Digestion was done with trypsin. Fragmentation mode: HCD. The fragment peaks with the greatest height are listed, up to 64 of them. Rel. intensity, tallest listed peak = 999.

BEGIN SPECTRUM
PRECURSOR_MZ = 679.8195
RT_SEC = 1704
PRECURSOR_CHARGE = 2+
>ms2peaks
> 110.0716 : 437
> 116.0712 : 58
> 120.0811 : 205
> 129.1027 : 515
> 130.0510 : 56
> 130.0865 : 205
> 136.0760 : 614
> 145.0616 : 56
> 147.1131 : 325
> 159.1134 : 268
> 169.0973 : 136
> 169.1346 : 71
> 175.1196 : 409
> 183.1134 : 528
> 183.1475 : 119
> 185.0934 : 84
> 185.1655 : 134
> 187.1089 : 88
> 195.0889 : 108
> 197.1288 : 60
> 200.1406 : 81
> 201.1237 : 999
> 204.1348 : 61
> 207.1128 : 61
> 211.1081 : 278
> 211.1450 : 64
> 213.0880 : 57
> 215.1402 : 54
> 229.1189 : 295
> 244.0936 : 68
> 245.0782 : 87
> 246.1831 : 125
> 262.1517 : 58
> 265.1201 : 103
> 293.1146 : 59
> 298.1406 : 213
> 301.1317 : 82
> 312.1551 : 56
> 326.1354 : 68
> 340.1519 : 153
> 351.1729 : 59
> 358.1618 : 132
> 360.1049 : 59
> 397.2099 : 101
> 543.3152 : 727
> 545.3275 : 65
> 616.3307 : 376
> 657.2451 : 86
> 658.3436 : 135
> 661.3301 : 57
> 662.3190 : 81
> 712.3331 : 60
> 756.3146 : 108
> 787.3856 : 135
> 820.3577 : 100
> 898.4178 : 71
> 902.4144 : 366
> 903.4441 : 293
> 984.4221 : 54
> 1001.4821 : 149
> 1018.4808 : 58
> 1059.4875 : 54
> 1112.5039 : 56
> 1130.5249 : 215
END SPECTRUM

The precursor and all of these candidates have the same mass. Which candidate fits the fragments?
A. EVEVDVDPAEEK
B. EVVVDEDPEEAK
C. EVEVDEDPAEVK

Which one? C, EVEVDEDPAEVK.

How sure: 99%
Peak assignments:
m/z 201.1237: a2
m/z 543.3152: y5
m/z 129.1027: y1-H2O
m/z 902.4144: y8
m/z 147.1131: y1
m/z 229.1189: b2
m/z 211.1081: b2-H2O
m/z 1130.5249: y10
m/z 298.1406: int(PAE)
m/z 130.0865: y1-NH3
m/z 340.1519: b3-H2O
m/z 1001.4821: y9
m/z 658.3436: y6
m/z 787.3856: y7
m/z 358.1618: b3
m/z 246.1831: y2
m/z 397.2099: int(PAEV)
m/z 360.1049: int(DED)
m/z 1112.5039: y10-H2O
m/z 984.4221: b9